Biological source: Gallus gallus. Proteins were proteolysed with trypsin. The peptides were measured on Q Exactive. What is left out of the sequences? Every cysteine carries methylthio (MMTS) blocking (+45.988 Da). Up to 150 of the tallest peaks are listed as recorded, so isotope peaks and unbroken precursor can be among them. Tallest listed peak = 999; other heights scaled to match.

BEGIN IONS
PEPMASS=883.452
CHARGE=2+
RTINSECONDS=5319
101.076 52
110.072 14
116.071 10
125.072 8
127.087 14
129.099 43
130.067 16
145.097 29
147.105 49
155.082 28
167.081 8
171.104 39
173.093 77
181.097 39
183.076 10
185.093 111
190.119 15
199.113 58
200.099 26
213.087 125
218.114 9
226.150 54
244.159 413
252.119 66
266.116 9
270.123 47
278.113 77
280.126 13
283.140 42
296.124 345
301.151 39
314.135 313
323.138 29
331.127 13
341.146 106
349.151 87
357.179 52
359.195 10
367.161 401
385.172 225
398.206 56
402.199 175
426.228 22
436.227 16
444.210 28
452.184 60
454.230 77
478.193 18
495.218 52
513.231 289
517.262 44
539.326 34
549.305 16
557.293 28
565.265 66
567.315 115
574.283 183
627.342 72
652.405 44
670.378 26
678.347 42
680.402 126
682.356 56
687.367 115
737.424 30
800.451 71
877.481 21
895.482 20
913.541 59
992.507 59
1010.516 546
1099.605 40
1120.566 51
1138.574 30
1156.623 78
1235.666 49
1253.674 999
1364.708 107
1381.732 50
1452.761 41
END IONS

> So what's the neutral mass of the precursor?
Mass (neutral) 1764.889 Da, computed as (m/z − 1.00728) × 2.

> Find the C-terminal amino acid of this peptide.
It is lysine (K).

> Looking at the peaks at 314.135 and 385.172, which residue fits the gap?
The gap is 71.037, which matches alanine (A), residue mass 71.037.

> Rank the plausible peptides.
1. DPTAQPGGELLLGGTDPK - 99%

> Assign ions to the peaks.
{"127.087": "internal PG-CO", "145.097": "internal TA-CO", "155.082": "internal PG", "173.093": "internal TA", "185.093": "a2", "213.087": "b2", "283.140": "internal QPG", "296.124": "b3-H2O", "301.151": "internal TAQ", "314.135": "b3", "331.127": "internal GGTD", "341.146": "internal PGGE", "357.179": "a4", "359.195": "y3", "367.161": "b4-H2O", "385.172": "b4", "398.206": "internal PTAQ", "454.230": "internal PGGEL", "495.218": "b5-H2O", "513.231": "b5", "517.262": "y5", "567.315": "internal PGGELL", "574.283": "y6", "627.342": "y13^2+", "687.367": "y7", "800.451": "y8", "913.541": "y9", "1099.605": "y11", "1156.623": "y12", "1235.666": "y13-H2O", "1253.674": "y13", "1364.708": "y14-NH3", "1381.732": "y14", "1452.761": "y15"}

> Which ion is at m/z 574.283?
m/z 574.283 = y6; the last 6 residues (GGTDPK), charge 1+.